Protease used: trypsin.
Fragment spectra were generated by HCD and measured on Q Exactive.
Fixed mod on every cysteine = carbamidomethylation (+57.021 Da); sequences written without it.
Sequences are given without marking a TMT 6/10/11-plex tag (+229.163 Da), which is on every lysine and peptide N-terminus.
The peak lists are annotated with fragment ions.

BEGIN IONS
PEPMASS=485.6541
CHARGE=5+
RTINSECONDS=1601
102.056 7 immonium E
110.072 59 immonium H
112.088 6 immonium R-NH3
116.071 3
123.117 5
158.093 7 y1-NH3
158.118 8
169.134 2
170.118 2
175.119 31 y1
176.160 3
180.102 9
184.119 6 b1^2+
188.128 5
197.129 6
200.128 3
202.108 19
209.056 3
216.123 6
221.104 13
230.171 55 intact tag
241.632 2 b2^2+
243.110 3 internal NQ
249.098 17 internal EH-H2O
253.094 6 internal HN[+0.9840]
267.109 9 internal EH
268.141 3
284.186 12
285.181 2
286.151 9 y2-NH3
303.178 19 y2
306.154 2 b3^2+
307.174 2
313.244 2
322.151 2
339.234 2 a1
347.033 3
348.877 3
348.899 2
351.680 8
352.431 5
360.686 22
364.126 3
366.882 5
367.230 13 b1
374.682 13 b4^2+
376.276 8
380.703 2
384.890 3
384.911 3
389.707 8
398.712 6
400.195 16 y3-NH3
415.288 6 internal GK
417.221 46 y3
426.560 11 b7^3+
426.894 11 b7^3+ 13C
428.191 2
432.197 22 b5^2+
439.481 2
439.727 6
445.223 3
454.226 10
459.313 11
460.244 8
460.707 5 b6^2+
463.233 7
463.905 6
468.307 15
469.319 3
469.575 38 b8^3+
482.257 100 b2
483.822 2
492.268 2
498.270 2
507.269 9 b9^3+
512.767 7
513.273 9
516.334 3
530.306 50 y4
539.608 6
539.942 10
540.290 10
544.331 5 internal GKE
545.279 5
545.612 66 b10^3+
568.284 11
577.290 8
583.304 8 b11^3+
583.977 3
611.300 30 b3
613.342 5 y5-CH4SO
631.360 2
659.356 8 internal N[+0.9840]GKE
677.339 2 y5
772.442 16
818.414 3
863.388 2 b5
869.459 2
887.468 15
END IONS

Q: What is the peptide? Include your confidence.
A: HDEHN[+0.9840]GKELDLM[+15.9949]INQR (99%)

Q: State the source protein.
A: Protein phosphatase 1 regulatory subunit 3A (Ppp1r3a, Q99MR9), residues 313 to 328.